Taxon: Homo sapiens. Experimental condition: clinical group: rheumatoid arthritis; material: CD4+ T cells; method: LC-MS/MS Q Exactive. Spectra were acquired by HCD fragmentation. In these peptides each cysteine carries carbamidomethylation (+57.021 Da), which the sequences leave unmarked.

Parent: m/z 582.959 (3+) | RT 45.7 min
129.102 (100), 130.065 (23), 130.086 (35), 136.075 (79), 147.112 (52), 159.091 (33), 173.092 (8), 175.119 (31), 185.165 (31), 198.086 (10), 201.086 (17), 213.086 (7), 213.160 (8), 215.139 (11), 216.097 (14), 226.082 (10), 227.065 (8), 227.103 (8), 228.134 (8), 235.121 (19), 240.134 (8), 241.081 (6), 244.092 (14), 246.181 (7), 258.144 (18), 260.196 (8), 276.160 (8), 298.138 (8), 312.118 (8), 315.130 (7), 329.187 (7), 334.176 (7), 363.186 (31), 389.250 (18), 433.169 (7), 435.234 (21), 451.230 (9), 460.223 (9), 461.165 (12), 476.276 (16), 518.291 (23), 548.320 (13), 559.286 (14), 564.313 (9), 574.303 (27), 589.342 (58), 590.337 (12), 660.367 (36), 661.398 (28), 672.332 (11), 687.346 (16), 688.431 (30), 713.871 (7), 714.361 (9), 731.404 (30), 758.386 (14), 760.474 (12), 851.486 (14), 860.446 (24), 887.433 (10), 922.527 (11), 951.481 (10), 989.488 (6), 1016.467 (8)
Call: KEAMVQAEEAAAEITR (almost certain, 99%)
Explained intensity: 23%
Backbone bonds with an ion: 12 of 15
Protein: Nucleolar protein 56 (NOP56, O00567)
Position in protein: 422-437
Taxon: Homo sapiens
Measured neutral mass: 1745.855 Da
Marked peaks:
  175.119 y1
  389.250 y3
  518.291 y4
  660.367 y6
  731.404 y7
  860.446 y8
  989.488 y9
  258.144 b2
  329.187 b3
  460.223 b4
  559.286 b5
  687.346 b6
  758.386 b7
  887.433 b8
  1016.467 b9
  240.134 b2-18